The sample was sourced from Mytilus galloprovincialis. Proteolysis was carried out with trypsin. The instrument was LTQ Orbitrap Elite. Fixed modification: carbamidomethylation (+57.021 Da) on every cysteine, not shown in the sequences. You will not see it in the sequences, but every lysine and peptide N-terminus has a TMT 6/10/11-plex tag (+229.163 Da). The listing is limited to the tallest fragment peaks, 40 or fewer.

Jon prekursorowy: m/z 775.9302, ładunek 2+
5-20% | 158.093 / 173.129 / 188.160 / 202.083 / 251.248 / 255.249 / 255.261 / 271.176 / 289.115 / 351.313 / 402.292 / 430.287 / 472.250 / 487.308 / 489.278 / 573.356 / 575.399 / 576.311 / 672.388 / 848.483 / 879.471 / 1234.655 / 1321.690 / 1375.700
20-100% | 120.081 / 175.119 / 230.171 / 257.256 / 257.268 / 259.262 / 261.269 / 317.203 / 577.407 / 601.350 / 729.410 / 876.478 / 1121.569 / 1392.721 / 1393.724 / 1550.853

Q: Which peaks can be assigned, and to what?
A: 120.081 Imm-F | 158.093 y1-NH3 | 175.119 y1 | 230.171 intact tag | 271.176 y2-NH3 | 289.115 int SNS | 317.203 b1 | 402.292 a2 | 430.287 b2 | 472.250 y4-NH3 | 487.308 b3 | 489.278 y4 | 573.356 a4 | 576.311 y5 | 601.350 b4 | 672.388 b5 | 729.410 b6 | 848.483 a7 | 876.478 b7 | 879.471 y8 | 1121.569 y11 | 1234.655 y12 | 1550.853 p

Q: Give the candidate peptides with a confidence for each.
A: SLGNAGFVSNSIR - very strong, 99%